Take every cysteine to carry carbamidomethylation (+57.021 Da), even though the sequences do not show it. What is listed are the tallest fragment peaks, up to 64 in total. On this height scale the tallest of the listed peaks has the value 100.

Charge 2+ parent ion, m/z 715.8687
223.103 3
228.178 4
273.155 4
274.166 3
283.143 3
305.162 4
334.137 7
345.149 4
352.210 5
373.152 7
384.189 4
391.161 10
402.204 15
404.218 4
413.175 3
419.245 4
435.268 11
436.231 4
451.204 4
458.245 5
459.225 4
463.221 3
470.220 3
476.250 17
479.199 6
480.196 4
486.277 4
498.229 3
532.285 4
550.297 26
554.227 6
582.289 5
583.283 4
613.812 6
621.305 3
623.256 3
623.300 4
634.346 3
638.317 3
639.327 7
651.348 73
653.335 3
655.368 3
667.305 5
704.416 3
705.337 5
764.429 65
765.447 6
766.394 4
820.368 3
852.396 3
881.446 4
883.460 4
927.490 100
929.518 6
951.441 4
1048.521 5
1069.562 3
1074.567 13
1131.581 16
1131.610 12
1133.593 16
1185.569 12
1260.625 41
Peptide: GIEGFYLTDLFR (0.99)
Mods: none | Formula: C68H99N15O19 | Share of listed intensity explained: 58% | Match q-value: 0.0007 | Measured neutral mass: 1429.723 Da | Peptide ends: one end was not made by the enzyme | Residues whose order the peaks leave open: G1-I2, L10-R12
Fragment assignments: y3 +LFR at 435.268; y4 +D at 550.297; y5 +T at 651.348; y6 +L at 764.429; y7 +Y at 927.490; y8 +F at 1074.567; y9 +G at 1131.581; y10 +E at 1260.625; b6 at 667.305; b8 +LT at 881.446; y2-NH3 at 305.162; y4-H2O at 532.285; EGF internal at 334.137

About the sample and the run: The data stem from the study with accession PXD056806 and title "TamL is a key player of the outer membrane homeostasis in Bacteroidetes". The sample was prepared from Flavobacterium johnsoniae. Sample conditions: medium: CYE medium. Digestion of the proteins employed trypsin. Instrument = timsTOF Pro.